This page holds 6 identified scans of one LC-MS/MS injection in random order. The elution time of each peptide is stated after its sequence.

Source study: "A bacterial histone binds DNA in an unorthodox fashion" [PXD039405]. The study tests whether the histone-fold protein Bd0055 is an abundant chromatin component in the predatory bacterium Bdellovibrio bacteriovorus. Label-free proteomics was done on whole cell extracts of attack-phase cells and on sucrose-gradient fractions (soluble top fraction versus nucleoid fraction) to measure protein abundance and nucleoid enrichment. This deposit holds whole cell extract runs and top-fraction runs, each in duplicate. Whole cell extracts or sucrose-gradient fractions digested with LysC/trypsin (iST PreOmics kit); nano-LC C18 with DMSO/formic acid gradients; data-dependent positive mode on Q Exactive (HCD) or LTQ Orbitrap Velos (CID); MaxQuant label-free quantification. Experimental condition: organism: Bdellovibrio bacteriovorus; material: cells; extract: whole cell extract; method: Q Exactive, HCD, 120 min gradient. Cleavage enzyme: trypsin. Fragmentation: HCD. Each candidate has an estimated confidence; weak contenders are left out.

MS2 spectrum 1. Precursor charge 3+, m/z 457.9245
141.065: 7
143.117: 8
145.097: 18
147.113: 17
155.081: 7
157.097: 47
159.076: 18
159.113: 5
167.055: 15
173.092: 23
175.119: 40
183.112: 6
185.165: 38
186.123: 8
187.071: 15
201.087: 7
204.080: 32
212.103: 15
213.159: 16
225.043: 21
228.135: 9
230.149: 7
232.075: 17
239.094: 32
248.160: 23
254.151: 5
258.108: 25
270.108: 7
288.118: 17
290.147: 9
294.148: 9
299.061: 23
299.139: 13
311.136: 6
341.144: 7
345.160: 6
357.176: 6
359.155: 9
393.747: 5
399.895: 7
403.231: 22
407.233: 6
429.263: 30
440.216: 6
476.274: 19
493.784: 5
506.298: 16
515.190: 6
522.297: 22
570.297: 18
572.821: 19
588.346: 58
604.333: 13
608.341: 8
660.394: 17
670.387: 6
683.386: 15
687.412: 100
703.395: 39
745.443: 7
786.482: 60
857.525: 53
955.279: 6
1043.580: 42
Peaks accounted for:
687.41	y5+
786.48	y6+
588.35	y4+
857.53	y7+
157.10	b2+
1043.58	y9+
175.12	y1+
429.26	y7++
258.11	GEA internal
173.09	AT internal
403.23	y3+
522.30	y9++
572.82	y10++
476.27	b10-H2O++
145.10	AT-CO internal
159.08	TG internal
288.12	TGE internal
187.07	GE internal
359.16	ATGE internal
290.15	y2+
228.14	b3+
608.34	y11++
141.07	TG-H2O internal
270.11	TGE-H2O internal
201.09	EA internal
155.08	AT-H2O internal
670.39	y5-NH3+
357.18	GEAV internal
393.75	y6++
493.78	y8++
What it could be:
1) GVATGEAVVK[Carbamidomethyl]IDR, high
Elution time: 59.8 minutes

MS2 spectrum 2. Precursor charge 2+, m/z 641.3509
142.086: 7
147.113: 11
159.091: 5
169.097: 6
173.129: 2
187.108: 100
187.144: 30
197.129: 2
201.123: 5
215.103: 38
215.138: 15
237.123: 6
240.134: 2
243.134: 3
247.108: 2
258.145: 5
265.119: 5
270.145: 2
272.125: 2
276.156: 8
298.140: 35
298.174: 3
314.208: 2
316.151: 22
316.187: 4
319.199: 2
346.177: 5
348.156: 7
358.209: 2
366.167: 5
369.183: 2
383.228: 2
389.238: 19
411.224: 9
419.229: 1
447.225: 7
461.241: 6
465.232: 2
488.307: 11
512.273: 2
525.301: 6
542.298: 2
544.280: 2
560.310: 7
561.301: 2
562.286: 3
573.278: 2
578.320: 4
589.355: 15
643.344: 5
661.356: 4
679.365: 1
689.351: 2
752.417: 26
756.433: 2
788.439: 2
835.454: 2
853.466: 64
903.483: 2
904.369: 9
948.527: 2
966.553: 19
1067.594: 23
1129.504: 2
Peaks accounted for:
187.11	a2+
853.47	y7+
215.10	b2+
298.14	b3-H2O+
187.14	TL-CO internal
752.42	y6+
1067.59	y9+
316.15	b3+
389.24	y3+
966.55	y8+
589.36	y5+
215.14	TL internal
488.31	y4+
147.11	y1+
411.22	b4-H2O+
276.16	y2+
348.16	TYT-H2O internal
237.12	TY-CO internal
525.30	y9-H2O++
258.15	y2-H2O+
201.12	VT internal
265.12	TY internal
366.17	TYT internal
316.19	TLT internal
298.17	TLT-H2O internal
243.13	LE internal
465.23	TYTV internal
197.13	TL-H2O internal
835.45	y7-H2O+
247.11	TY-H2O internal
173.13	VT-CO internal
314.21	VTL internal
512.27	b5-H2O+
What it could be:
1) DVTLTYTVLEK, very high
Elution time: 113.4 minutes

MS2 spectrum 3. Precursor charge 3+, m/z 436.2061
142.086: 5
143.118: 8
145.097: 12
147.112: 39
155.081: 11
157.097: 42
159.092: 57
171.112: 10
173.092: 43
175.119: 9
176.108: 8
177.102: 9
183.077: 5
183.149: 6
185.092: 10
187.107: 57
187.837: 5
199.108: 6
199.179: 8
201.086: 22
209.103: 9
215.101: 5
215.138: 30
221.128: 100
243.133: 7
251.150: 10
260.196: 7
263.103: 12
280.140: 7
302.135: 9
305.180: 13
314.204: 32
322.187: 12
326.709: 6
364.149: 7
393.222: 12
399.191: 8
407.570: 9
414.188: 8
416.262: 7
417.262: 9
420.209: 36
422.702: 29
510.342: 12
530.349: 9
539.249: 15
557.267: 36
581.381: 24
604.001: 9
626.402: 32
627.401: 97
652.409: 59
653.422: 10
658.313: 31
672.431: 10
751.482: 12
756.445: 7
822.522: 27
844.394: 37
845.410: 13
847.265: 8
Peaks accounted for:
221.13	a2+
159.09	imm W
147.11	y1+
844.39	y7+
420.21	y4+
557.27	y5+
658.31	y6+
422.70	y7++
305.18	y3+
414.19	y7-NH3++
364.15	b3+
What it could be:
1) TFDVWTHN[Deamidated]GTK, very high
Elution time: 78.8 minutes

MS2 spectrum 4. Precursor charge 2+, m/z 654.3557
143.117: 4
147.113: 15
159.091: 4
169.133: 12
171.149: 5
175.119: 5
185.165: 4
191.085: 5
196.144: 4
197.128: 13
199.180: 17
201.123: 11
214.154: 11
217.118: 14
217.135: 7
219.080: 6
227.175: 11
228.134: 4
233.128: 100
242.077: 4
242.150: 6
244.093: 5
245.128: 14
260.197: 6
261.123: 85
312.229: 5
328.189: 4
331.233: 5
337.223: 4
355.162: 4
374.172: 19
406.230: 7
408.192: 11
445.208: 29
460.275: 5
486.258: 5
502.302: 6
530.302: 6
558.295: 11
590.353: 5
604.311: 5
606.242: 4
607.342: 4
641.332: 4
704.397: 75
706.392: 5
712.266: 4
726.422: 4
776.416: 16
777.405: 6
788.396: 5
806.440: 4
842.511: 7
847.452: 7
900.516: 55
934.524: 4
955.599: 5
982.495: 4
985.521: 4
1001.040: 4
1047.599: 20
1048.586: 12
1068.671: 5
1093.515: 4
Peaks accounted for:
233.13	a2+
261.12	b2+
704.40	y6+
900.52	y8+
445.21	PFEA internal
374.17	PFE internal
147.11	y1+
245.13	FP internal
197.13	PV internal
169.13	PV-CO internal
558.30	PFEAL internal
408.19	b3+
217.14	FP-CO internal
260.20	y2+
331.23	y3+
604.31	b5+
460.28	y4+
641.33	PVPFEA internal
607.34	y5+
What it could be:
1) PYFPVPFEALK, very high
Elution time: 128.0 minutes

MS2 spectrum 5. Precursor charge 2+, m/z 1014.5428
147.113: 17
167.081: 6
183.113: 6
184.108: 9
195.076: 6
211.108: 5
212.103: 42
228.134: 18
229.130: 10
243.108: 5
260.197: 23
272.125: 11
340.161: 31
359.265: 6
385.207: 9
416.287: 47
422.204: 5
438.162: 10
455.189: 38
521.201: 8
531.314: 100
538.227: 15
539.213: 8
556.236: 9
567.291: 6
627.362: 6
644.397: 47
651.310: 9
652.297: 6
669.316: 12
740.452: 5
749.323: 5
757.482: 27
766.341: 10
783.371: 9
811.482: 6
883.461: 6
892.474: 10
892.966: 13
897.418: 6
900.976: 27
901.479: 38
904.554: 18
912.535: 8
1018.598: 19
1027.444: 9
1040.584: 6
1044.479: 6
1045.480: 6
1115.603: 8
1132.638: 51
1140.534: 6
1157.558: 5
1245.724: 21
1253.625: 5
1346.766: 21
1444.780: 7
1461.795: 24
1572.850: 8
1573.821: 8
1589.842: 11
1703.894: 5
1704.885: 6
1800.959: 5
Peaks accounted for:
531.31	y5+
1132.64	y10+
416.29	y4+
644.40	y6+
212.10	NP internal
901.48	y16++ isotope
455.19	PNQD internal
340.16	PNQ internal
757.48	y7+
900.98	y16++
1461.80	y13+
260.20	y2+
1346.77	y12+
1245.72	y11+
1018.60	y9+
228.13	b2+
904.55	y8+
147.11	y1+
669.32	PNQDTI internal
1589.84	y14+
272.13	N[Deamidated]GV internal
766.34	b7-NH3+
556.24	PNQDT internal
783.37	b7+
184.11	NP-CO internal
385.21	LN[Deamidated]GV internal
1115.60	y10-NH3+
1444.78	y13-NH3+
1704.89	y15+ isotope
359.27	y3+
567.29	b5+
1800.96	y16+
1703.89	y15+
211.11	b2-NH3+
243.11	NQ internal
422.20	b4-NH3+
740.45	y7-NH3+
What it could be:
1) LNPNQDTINNFLLN[Deamidated]GVIK, very high
Elution time: 128.5 minutes

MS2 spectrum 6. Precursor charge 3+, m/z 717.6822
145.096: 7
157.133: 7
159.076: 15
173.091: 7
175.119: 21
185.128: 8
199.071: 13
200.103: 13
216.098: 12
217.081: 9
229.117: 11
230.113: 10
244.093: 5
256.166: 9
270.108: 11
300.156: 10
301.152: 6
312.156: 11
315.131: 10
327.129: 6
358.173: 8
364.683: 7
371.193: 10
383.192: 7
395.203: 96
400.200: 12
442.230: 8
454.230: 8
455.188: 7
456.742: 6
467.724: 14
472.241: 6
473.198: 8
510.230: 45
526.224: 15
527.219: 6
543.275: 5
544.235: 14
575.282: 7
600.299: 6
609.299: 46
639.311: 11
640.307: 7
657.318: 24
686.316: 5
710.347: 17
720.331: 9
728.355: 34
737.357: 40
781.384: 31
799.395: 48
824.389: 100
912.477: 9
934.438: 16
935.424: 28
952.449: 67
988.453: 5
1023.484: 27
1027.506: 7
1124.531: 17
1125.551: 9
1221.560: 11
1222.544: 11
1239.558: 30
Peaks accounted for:
824.39	y7+
395.20	y3+
952.45	y8+
799.40	b9+
609.30	y5+
510.23	y4+
737.36	y6+
728.36	b8+
781.38	b9-H2O+
1239.56	y11+
935.42	y8-NH3+
1023.48	y9+
657.32	b7+
175.12	y1+
710.35	b8-H2O+
1124.53	y10+
934.44	y8-H2O+
159.08	b2+
526.22	b6-H2O+
467.72	y8-H2O++
544.24	b6+
199.07	DT-H2O internal
200.10	AQ internal
216.10	QS internal
229.12	ID internal
639.31	b7-H2O+
300.16	DAL internal
371.19	DALA internal
315.13	AQD internal
230.11	b3+
912.48	b10+
720.33	y6-NH3+
256.17	ALA internal
217.08	DT internal
185.13	AL internal
358.17	b4+
473.20	b5+
173.09	TA internal
157.13	AL-CO internal
1027.51	b11+
145.10	TA-CO internal
455.19	b5-H2O+
301.15	TAQ internal
244.09	QD internal
What it could be:
1) TGAQDALAAIDTAQSQVN[Deamidated]GYR, very high
Elution time: 122.6 minutes